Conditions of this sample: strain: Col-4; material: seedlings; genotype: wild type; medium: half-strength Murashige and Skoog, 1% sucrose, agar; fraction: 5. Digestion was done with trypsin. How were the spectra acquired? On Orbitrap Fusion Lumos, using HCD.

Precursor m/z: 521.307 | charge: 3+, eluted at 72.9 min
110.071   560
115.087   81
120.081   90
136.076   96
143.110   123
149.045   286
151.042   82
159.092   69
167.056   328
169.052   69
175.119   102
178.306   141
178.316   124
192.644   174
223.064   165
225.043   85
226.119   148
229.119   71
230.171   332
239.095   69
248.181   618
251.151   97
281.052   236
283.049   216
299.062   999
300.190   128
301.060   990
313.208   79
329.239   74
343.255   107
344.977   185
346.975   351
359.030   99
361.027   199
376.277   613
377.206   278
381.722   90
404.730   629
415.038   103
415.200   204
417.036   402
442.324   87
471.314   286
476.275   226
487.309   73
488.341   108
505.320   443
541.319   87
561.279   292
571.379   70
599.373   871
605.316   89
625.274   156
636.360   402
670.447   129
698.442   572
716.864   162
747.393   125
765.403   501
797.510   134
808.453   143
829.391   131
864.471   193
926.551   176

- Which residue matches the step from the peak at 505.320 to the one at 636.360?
  With a residue mass of 131.040, methionine (M) matches the gap of 131.040.

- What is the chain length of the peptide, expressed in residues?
  Residue count: 9.

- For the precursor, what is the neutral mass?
  The m/z less the proton mass (1.00728), all multiplied by 3, is 1560.899 Da.

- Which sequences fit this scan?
  (tmt)-LQQVVEMEK(tmt) [high]

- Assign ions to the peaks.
  599.373 -> b3 | 376.277 -> y1 | 698.442 -> b4 | 765.403 -> y4 | 505.320 -> y2 | 636.360 -> y3 | 230.171 -> whole tag | 471.314 -> b2 | 864.471 -> y5 | 926.551 -> b6 | 797.510 -> b5 | 670.447 -> a4 | 747.393 -> y4-H2O | 343.255 -> b1 | 487.309 -> y2-H2O | 571.379 -> a3

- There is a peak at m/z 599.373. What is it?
  The ion at m/z 599.373 is b3, corresponding to the first 3 residues (LQQ), charge 1+.

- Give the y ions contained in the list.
  y1, y2, y3, y4 and y5.

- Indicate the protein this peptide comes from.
  Trihelix transcription factor ASIL2 (ASIL2, Q9LJG8), residues 372 to 380; the same sequence is also encoded elsewhere (other genes: 1).